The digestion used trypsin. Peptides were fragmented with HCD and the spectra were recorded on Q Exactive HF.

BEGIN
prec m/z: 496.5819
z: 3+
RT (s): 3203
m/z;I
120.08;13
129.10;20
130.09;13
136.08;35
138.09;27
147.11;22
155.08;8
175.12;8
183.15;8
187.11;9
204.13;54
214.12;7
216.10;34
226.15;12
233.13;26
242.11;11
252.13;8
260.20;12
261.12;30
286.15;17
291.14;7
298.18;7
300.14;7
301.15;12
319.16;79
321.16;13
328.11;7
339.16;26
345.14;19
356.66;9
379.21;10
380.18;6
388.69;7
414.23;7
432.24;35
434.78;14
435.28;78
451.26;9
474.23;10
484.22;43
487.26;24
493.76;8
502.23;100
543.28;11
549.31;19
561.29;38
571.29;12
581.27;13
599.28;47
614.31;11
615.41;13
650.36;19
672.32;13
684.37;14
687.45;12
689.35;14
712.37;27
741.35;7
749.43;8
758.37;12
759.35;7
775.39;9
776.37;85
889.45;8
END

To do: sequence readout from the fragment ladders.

With m/z 496.5819 and charge 3+, the precursor has a neutral mass of 1486.724 Da.

Stepping through the y ions from the C-terminus, beginning from water plus a proton (19.018):
y1 147.11: +128.09 = K
y2 204.13: +57.02 = G
y3 319.16: +115.03 = a mass that would fit D
y4 432.24: +113.08 = L/I
y5 561.29: +129.05 = E
y6 689.35: +128.06 = Q
y7 776.37: +87.02 = S
y8 889.45: +113.08 = L/I
Final y -> MH+: 598.28 = a stretch that the mass alone does not identify

With a proton (1.007) as the starting point, the b ladder from the N-terminus reads:
b2 261.12: +260.11 = a mass that would fit L/I + M(+15.99), or P + Y
b(n) 502.23: +241.11 = a stretch that the mass alone does not identify
b(n) 599.28: +97.05 = P
b(n) 712.37: +113.09 = L/I

Sequence with mass gaps: [260.11][241.11]PLSQEL[115.03]GK. Any L could be I.

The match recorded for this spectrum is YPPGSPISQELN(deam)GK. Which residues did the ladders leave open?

- YP: calculated 260.116, observed 260.11
- PGS: calculated 241.106, observed 241.11
- N(deam): calculated 115.027, observed 115.03
The peptide's calculated mass is 1486.730 Da.

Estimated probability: 0.98
What each peak is:
129.10	y(1)-H2O
130.09	y(1)-NH3
136.08	immonium Y
147.11	y(1)
155.08	int PG
187.11	y(2)-NH3
204.13	y(2)
216.10	int SQ
233.13	a(2)
242.11	int PGS
252.13	int PPG
261.12	b(2)
298.18	int SPI
301.15	y(3)-H2O
319.16	y(3)
339.16	int PPGS
345.14	int SQE
380.18	y(7)-NH3++
388.69	y(7)++
414.23	y(4)-H2O
432.24	y(4)
474.23	a(5)
484.22	b(5)-H2O
493.76	y(9)++
502.23	b(5)
543.28	y(5)-H2O
561.29	y(5)
571.29	a(6)
581.27	b(6)-H2O
599.28	b(6)
614.31	y(12)++
672.32	y(6)-NH3
684.37	a(7)
689.35	y(6)
712.37	b(7)
758.37	y(7)-H2O
759.35	y(7)-NH3
776.37	y(7)
889.45	y(8)